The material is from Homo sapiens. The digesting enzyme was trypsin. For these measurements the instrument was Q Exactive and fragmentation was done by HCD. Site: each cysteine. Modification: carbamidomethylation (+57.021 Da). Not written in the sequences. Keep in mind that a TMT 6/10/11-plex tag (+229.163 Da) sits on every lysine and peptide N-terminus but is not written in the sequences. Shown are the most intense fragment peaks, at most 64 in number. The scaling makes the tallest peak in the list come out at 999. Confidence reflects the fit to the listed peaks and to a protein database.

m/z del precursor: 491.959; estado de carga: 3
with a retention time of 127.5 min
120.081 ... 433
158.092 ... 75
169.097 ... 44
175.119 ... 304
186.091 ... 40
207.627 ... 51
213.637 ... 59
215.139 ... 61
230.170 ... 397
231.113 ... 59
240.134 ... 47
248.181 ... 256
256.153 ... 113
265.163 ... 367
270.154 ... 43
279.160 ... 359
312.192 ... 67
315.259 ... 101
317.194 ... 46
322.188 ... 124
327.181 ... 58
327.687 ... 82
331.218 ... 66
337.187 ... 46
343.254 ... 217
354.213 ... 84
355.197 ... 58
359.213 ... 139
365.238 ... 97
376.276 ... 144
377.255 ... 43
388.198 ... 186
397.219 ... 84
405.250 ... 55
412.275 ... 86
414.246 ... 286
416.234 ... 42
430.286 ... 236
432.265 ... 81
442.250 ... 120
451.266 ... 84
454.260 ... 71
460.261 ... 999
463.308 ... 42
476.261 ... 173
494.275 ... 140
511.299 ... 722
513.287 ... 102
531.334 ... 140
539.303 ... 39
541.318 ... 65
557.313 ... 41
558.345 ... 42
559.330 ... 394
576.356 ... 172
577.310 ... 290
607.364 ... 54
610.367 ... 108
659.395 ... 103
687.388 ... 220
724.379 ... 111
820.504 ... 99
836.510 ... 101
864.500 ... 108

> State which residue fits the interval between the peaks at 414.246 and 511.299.
gap=97.053; residue=proline (P); residue mass=97.053

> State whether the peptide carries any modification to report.
The answer is no.

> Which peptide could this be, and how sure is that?
ETPPPLVPPAAR
P(correct): 0.99
Runners-up: -

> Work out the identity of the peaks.
158.092: y1-NH3+
175.119: y1+
207.627: y4++
230.170: tag ion
240.134: PAA internal
256.153: y5++
317.194: y3+
331.218: a1+
337.187: PPAA internal
359.213: b1+
397.219: y4-NH3+
405.250: PPPL internal
414.246: y4+
432.265: a2+
442.250: b2-H2O+
460.261: b2+
494.275: y5-NH3+
511.299: y5+
539.303: b3-H2O+
557.313: b3+
610.367: y6+
820.504: y8+
836.510: a6+
864.500: b6+